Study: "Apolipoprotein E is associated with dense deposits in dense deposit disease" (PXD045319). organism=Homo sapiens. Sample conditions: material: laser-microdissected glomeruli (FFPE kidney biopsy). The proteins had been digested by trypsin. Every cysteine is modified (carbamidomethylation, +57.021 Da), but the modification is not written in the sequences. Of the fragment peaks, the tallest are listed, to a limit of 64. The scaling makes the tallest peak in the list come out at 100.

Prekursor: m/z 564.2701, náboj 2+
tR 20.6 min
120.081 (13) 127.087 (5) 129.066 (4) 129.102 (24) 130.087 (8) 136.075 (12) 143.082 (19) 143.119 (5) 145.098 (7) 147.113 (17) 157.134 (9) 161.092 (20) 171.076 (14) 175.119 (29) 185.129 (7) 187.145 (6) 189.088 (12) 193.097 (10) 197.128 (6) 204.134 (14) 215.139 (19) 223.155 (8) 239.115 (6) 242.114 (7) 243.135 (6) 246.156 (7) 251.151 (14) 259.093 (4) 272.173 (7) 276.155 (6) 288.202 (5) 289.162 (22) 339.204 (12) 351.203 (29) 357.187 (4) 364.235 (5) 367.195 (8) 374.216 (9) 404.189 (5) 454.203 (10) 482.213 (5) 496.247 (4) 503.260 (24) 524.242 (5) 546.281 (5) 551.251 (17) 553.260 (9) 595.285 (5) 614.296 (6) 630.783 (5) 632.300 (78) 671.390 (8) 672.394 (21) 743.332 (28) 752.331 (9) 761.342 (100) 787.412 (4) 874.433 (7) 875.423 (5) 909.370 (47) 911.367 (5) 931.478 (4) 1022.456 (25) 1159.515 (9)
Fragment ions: 175.119 -> y1 | 246.156 -> y2 | 374.216 -> y3 | 503.260 -> y4 | 632.300 -> y5 | 761.342 -> y6 | 874.433 -> y7 | 367.195 -> b4 | 496.247 -> b5 | 357.187 -> y3-NH3 | 614.296 -> y5-H2O | 743.332 -> y6-H2O | 339.204 -> a4
Likeliest peptide: [Gln->pyro-Glu]-QAALEEEQAR
Match confidence: 0.99
Mods: cyclisation to pyroglutamate on the N-terminus; Chemical formula: C46H74N14O19; Monoisotopic mass: 1126.5255 Da; Error: +0.2 ppm; Protein: Phosphatidylinositol-binding clathrin assembly protein (PICALM, Q13492); Species: Homo sapiens; Observed mass: 1126.526 Da